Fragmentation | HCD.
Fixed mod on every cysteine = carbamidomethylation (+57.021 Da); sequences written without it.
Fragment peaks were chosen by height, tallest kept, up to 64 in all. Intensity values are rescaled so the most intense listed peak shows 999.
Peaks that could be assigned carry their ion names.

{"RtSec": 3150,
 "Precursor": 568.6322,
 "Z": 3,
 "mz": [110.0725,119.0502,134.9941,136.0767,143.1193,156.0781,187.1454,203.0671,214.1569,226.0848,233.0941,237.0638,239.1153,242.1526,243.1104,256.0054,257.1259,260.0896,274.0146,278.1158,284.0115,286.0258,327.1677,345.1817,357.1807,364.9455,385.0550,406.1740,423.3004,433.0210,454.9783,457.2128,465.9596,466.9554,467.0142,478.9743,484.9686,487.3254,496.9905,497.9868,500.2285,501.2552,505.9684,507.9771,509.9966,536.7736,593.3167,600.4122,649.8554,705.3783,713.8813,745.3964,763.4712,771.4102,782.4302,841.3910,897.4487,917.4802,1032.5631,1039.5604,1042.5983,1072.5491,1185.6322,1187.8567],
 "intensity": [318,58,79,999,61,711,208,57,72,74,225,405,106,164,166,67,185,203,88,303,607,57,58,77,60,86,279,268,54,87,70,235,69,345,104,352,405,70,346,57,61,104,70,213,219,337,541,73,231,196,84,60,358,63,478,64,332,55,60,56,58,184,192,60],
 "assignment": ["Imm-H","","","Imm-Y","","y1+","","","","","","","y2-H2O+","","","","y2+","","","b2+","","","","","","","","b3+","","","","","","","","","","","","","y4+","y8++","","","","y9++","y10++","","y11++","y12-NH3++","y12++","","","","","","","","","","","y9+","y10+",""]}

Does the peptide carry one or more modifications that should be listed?
No, none.

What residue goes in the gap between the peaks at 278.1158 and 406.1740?
The spacing comes out at 128.0582. That corresponds to glutamine (Q), residue mass 128.0586.

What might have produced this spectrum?
* YNQILAFRPTGWTH - 0.99